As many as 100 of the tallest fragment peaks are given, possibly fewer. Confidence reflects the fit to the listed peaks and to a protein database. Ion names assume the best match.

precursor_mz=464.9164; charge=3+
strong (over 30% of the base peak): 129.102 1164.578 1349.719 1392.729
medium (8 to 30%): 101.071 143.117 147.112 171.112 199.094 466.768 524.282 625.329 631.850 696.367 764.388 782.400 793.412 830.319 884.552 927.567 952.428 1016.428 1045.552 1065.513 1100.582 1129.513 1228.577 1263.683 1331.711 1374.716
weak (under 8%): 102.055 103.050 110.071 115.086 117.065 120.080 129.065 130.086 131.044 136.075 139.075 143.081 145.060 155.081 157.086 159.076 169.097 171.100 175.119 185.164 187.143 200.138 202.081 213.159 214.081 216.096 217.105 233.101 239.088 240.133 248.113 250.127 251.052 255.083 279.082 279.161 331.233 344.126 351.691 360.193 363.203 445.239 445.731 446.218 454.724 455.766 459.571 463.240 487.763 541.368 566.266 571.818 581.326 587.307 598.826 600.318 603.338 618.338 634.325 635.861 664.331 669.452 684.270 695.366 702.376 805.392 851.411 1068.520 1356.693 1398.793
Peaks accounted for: y1 175.119, y4 524.282, y5 625.329, y6 696.367, y7 793.412, y10^2 603.338, y11^2 631.850, b1 131.044, b5 600.318, a1 103.050, prec 1392.729, imm(Q) 101.071, imm(Y) 136.075
ID: [Carbamyl]-SGQRKPATSYVR [30%]
Observed mass: 1391.727 Da

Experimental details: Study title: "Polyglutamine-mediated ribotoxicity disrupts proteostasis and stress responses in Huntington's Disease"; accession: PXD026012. The study covers Homo sapiens and Mus musculus. Recorded for this sample: method: HCD, Orbitrap MS/MS peak list (MaxQuant). Proteins were proteolysed with trypsin. These are deconvoluted peaks, so an ion of higher charge, the precursor included, can appear at its 1+ m/z.